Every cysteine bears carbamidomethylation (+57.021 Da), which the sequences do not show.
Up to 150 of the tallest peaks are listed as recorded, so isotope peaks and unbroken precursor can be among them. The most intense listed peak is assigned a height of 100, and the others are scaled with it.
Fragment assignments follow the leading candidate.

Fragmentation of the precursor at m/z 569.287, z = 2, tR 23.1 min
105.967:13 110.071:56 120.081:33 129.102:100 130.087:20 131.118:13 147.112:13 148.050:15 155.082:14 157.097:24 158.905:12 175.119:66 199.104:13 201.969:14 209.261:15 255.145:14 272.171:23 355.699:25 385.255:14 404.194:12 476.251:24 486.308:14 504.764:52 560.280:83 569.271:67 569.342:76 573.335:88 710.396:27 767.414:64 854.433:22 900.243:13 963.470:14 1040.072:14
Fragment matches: Imm-H 110.07, GP internal 155.08, y1 175.12, y2-NH3 255.15, y2 272.17, y6(2+) 355.70, y3 385.26, y9(2+) 476.25, y4 486.31, y10(2+) 504.76, parent-H2O(2+) 560.28, y5 573.34, y6 710.40, y7 767.41, y8 854.43
First choice: EGPSGHSTLPR (0.99)
Modifications: none
Formula: C47H76N16O17
From protein: Tensin-2 (TNS2, Q63HR2)

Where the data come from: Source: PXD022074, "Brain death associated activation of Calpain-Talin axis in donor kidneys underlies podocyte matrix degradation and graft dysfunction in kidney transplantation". Sampled organism(s): Homo sapiens. Digestion: trypsin. Instrument used: Q Exactive HF.